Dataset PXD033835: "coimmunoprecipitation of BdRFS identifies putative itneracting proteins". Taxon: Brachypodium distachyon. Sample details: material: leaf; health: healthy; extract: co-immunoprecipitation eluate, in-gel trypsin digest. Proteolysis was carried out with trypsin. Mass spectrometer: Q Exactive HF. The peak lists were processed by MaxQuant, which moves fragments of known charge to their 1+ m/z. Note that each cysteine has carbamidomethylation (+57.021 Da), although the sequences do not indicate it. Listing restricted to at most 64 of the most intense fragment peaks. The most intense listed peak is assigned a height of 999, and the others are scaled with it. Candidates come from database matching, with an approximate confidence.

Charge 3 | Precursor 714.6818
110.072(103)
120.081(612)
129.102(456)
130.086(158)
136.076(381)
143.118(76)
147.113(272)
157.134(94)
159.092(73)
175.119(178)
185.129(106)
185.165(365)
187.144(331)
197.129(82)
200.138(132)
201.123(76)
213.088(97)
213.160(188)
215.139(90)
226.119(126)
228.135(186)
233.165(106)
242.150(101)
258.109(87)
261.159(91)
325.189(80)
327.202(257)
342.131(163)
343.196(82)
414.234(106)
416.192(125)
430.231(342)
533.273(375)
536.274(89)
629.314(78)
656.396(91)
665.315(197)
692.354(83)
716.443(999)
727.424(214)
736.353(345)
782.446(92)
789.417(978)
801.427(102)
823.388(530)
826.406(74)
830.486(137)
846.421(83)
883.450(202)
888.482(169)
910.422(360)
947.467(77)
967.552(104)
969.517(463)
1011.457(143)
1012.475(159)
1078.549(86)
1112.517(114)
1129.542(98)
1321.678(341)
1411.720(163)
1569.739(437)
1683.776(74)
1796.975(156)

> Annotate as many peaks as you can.
ion	m/z
y1	147.113
y4	536.274
y5	665.315
y6	736.353
y7	823.388
y8	910.422
y9	1011.457
y10	1112.517
b2	213.160
b3	327.202
b9	883.450
y1-H2O	129.102
y1-NH3	130.086
y8-CH4SO	846.421
y9-CH4SO	947.467
a2	185.165
Imm-F	120.081

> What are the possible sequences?
VLNLEEGGAFTTSSAEEM[+15.9949]LK - 0.99

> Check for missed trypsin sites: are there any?
None were missed.

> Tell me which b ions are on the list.
b2, b3 and b9.

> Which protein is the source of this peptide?
Glutaredoxin-dependent peroxiredoxin (LOC100844889, I1HY81), residues 207 to 226.